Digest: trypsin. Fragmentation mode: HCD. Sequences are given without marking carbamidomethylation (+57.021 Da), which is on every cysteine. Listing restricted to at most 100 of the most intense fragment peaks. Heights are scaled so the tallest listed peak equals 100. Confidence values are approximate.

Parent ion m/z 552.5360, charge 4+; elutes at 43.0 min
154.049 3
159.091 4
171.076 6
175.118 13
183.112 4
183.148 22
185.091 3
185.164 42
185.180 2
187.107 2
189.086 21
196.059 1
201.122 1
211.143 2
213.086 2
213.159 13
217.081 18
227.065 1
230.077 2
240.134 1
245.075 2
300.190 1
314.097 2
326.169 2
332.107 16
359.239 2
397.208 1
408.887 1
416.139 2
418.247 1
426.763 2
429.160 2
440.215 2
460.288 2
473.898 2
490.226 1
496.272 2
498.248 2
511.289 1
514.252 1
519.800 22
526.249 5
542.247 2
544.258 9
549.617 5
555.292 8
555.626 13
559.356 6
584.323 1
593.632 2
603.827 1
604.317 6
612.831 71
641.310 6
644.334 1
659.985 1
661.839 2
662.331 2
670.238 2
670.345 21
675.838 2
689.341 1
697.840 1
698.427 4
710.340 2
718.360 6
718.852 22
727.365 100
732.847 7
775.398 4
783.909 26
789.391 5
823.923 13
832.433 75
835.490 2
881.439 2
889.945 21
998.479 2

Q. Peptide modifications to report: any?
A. No modifications to list.

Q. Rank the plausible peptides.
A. LVSEDPINDGEWHRVTALR
Estimated confidence: very high

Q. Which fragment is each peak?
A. {"727.365": "y12++", "832.433": "y14++", "612.831": "y10++", "185.164": "a2", "783.909": "y13++", "183.148": "int. PI-CO", "718.852": "y12-NH3++", "519.800": "y8++", "189.086": "int. SE-CO", "670.345": "y11++", "889.945": "y15++", "217.081": "int. SE", "332.107": "int. SED", "175.118": "y1", "823.923": "y14-NH3++", "213.159": "b2", "555.626": "y14+++ isotope", "544.258": "b5", "555.292": "y14+++", "604.317": "y10-NH3++", "559.356": "y5", "718.360": "y12-H2O++", "641.310": "b6", "526.249": "b5-H2O", "698.427": "y6-NH3", "159.091": "imm(W)", "775.398": "y13-NH3++", "183.112": "int. VT-H2O", "185.091": "int. DP-CO", "211.143": "int. PI", "426.763": "y7++", "213.086": "int. DP", "881.439": "y15-NH3++", "359.239": "y3", "661.839": "y11-NH3++", "314.097": "int. SED-H2O", "593.632": "y15+++", "440.215": "int. DPIN", "835.490": "y7-NH3", "245.075": "int. ED", "429.160": "int. SEDP", "326.169": "int. DPI", "230.077": "int. ND", "460.288": "y4", "416.139": "int. NDGE", "187.107": "int. VS", "584.323": "y9++", "227.065": "int. ED-H2O", "511.289": "y8-NH3++", "408.887": "y10+++", "603.827": "y10-H2O++", "300.190": "b3", "418.247": "y7-NH3++", "201.122": "int. VT"}

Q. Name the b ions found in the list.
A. b2, b3, b5 and b6.